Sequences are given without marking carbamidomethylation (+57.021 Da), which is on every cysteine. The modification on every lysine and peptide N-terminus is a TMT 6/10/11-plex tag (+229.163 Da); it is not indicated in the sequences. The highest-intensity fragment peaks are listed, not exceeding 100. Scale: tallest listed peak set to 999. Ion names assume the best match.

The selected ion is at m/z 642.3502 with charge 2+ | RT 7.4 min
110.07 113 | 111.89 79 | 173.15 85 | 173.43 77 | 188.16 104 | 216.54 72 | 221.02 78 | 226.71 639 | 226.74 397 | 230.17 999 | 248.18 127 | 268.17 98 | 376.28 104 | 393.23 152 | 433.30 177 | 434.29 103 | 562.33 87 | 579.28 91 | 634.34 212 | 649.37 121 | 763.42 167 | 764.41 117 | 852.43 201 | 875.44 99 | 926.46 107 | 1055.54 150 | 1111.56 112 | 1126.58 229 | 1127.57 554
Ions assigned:
376.28: y1
433.30: y2
562.33: y3
649.37: y4
763.42: y5
393.23: b1
230.17: tag ion
434.29: y2 iso1
764.41: y5 iso1
Best candidate: YQNSEGK
Est. probability: 0.90
Modified residues: only the fixed ones | Elemental formula: C50[13C]8H92N12[15N]2O18 | Monoisotopic mass: 1282.6923 Da | Share of listed intensity explained: 36% | Neutral mass: 1282.686 Da

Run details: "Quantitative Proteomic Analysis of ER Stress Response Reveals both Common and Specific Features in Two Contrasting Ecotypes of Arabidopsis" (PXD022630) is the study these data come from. Sample: Arabidopsis thaliana. Recorded for this sample: material: whole seedlings. enzyme=trypsin. Acquisition details: instrument Q Exactive, fragmentation HCD.